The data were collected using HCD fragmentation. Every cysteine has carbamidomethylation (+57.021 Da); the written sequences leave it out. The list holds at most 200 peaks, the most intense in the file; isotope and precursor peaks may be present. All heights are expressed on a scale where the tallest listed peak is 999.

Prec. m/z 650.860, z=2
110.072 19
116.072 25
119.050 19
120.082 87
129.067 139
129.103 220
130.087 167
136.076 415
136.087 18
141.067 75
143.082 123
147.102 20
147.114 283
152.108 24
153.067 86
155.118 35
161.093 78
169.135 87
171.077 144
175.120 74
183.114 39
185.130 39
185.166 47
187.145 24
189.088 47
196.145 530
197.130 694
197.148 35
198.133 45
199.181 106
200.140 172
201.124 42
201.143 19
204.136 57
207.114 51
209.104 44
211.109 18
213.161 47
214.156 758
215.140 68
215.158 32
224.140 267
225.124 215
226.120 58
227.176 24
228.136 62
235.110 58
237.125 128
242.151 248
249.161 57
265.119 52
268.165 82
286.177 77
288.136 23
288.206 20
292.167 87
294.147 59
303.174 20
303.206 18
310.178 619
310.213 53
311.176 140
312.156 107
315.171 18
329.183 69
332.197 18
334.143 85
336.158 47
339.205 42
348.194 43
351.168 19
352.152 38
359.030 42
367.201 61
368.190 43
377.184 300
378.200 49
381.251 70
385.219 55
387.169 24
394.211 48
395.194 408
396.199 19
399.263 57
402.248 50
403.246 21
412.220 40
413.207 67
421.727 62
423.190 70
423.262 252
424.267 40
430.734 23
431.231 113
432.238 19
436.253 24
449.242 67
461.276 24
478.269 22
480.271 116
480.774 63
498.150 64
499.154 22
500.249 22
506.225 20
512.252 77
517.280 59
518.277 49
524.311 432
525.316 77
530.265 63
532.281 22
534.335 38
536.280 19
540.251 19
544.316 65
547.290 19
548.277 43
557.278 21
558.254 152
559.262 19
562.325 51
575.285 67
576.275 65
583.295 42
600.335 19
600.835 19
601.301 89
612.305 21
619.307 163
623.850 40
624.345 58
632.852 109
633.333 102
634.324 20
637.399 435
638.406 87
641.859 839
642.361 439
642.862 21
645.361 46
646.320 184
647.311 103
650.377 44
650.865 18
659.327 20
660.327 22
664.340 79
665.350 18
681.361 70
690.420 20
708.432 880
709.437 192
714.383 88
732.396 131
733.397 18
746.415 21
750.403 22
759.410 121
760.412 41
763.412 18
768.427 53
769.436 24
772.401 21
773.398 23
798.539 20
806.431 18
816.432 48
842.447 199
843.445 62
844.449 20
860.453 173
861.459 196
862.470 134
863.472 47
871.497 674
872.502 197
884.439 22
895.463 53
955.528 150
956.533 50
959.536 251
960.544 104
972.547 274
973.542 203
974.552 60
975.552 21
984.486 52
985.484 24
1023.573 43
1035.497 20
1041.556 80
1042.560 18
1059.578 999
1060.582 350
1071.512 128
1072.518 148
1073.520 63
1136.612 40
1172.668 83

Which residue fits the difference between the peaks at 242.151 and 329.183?
Gap 87.032: serine (S), residue mass 87.032.

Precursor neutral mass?
The neutral mass is 1299.705 Da, from (m/z − 1.00728) × 2.

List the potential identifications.
- QLSTYALTLYK [90%]

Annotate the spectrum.
129.103 y1-H2O; 130.087 y1-NH3; 136.076 imm(Y); 147.114 y1; 161.093 int(ST-CO); 171.077 int(ST-H2O); 183.114 int(LS-H2O); 185.130 int(AL); 187.145 int(LT-CO); 189.088 int(ST); 197.130 int(LT-H2O); 198.133 int(LT-H2O) isotope; 201.124 int(LS); 207.114 int(YA-CO); 214.156 a2; 215.140 int(LT); 215.158 a2 isotope; 224.140 b2-H2O; 225.124 b2-NH3; 235.110 int(YA); 237.125 int(TY-CO); 242.151 b2; 265.119 int(TY); 268.165 int(ALT-H2O); 286.177 int(ALT); 292.167 y2-H2O; 310.178 y2; 311.176 b3-H2O; 312.156 b3-NH3; 329.183 b3; 334.143 int(STY-H2O); 336.158 int(TYA); 348.194 int(YAL); 352.152 int(STY); 399.263 int(ALTL); 412.220 b4-H2O; 413.207 b4-NH3; 423.190 int(STYA); 423.262 y3; 424.267 y3 isotope; 436.253 y7(2+); 449.242 int(TYAL); 524.311 y4; 525.316 y4 isotope; 575.285 b5-H2O; 576.275 b5-NH3; 637.399 y5; 638.406 y5 isotope; 641.859 precursor-H2O(2+); 642.361 precursor-H2O(2+) isotope; 642.862 precursor-H2O(2+) 2nd isotope; 646.320 b6-H2O; 647.311 b6-NH3; 650.865 precursor(2+); 664.340 b6; 690.420 y6-H2O; 708.432 y6; 709.437 y6 isotope; 759.410 b7-H2O; 760.412 b7-H2O isotope; 860.453 b8-H2O; 871.497 y7; 872.502 y7 isotope; 972.547 y8; 973.542 y8 isotope; 974.552 y8 2nd isotope; 975.552 y8 3rd isotope; 1059.578 y9; 1060.582 y9 isotope; 1136.612 b10-H2O; 1172.668 y10

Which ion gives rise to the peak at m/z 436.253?
Identity of m/z 436.253: y7(2+) - the last 7 residues (YALTLYK), charge 2+.